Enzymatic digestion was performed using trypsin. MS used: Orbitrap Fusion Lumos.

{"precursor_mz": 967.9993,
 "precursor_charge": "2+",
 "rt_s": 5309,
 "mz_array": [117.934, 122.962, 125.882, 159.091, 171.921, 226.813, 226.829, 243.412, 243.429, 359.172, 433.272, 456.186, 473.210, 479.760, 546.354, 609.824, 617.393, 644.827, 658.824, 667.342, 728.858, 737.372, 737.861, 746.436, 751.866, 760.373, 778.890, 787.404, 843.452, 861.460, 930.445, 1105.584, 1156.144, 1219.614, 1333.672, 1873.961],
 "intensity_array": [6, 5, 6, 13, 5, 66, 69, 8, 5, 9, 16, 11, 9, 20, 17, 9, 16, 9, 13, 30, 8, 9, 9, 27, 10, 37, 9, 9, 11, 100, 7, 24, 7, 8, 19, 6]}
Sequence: (tmtpro)-QLAEDPFNNWVALN (firm)
Chemical formula: C82[13C]7H132N20[15N]2O26; Monoisotopic mass: 1933.9859 Da; Precursor error: -0.9 ppm; Intensity explained: 42%; Bonds covered: 8 of 13; Cleavage: one end was not made by the enzyme; Residues whose order the peaks leave open: P6-F7, W10-N14
Assigned peaks:
imm. W: 159.091
int. PFN: 359.172
b1+: 433.272
int. PFNN: 473.210
b2+: 546.354
b3+: 617.393
b4+: 746.436
b5-H2O+: 843.452
b5+: 861.460
b7+: 1105.584
b8+: 1219.614
b9+: 1333.672